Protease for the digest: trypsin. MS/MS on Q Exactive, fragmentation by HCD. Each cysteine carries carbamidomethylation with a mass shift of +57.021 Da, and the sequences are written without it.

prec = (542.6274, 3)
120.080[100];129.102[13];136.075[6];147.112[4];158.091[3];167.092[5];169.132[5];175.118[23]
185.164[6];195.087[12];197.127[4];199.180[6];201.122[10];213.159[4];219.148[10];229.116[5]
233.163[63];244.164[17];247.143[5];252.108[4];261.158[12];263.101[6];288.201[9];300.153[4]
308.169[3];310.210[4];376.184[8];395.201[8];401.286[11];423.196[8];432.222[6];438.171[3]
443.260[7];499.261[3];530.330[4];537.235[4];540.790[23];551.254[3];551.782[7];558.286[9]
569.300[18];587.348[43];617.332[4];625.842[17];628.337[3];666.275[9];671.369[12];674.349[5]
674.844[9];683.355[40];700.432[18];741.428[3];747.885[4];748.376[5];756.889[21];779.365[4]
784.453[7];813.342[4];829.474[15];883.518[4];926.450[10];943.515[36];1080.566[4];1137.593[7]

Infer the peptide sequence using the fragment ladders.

The neutral mass calculated from the precursor m/z 542.6274 and charge 3+ is 1624.860 Da.

For the y series, read from the C-terminus and start from water plus a proton (19.018):
y1 175.118: +156.100 = R
y2 288.201: +113.083 = L/I
y3 401.286: +113.085 = L/I
y4 530.330: +129.044 = E
y5 587.348: +57.018 = G
y6 700.432: +113.084 = L/I
y7 829.474: +129.042 = E
y8 943.515: +114.041 = N
y9 1080.566: +137.051 = H
y10 1137.593: +57.027 = G
Between the last y ion and the whole peptide (MH+): 488.27 = an unread stretch

b series, read from the N-terminus, starting from a proton (1.007):
b2 261.158: +260.151 = maybe F + L/I; order not shown
b3 376.184: +115.026 = D

Joining the ladders at b 376.184 and y 1137.593: 113.10 = L/I

Together the steps give [260.151 Da]DLGHNELGELLR, with each open stretch written as its mass. L = Leu or Ile.

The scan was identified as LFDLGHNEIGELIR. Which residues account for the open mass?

Gap 260.151 -> LF (260.152)
Calculated mass 1624.857 Da; observed 1624.860 Da.

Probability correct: 99%
Annotation:
F immonium	120.080
y1-17	158.091
internal-GH-28	167.092
y1	175.118
internal-GH	195.087
internal-DL-28	201.122
internal-DL	229.116
a2	233.163
internal-HN	252.108
b2	261.158
internal-FD	263.101
y2	288.201
internal-EIG	300.153
internal-LGH	308.169
b3	376.184
y3	401.286
internal-DLGH	423.196
internal-GHNE	438.171
y4	530.330
y9^2	540.790
y10^2	569.300
y5	587.348
y11-17^2	617.332
y11^2	625.842
y12-18^2	674.349
y12-17^2	674.844
y6	700.432
y13-18^2	747.885
y13-17^2	748.376
y13^2	756.889
y7	829.474
y8	943.515
y9	1080.566
y10	1137.593